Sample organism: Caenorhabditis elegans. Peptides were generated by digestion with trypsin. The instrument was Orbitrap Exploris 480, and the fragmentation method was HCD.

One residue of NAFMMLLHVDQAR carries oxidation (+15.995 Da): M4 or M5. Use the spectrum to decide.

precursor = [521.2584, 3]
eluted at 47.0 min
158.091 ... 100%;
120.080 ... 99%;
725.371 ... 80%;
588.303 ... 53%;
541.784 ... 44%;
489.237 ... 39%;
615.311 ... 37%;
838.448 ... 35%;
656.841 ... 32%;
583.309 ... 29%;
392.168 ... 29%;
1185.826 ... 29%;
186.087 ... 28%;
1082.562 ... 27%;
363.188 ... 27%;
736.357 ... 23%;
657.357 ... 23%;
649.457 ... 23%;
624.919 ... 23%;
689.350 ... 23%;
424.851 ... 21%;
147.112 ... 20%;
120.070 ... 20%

There is a fit between y9++ at 541.784 and y9 at 1082.562 and M4, and none between y9++ at 541.784 and y9 at 1082.562 and M5. The modified site is M4, giving NAFM(+15.99)MLLHVDQAR.

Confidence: 98%
Peak assignments: immonium F at 120.080; a2 at 158.091; b2 at 186.087; y6++ at 363.188; int M(+15.99)ML at 392.168; y4 at 489.237; y9++ at 541.784; y10-CH4SO++ at 583.309; y5 at 588.303; y10++ at 615.311; y6 at 725.371; y7 at 838.448; y9 at 1082.562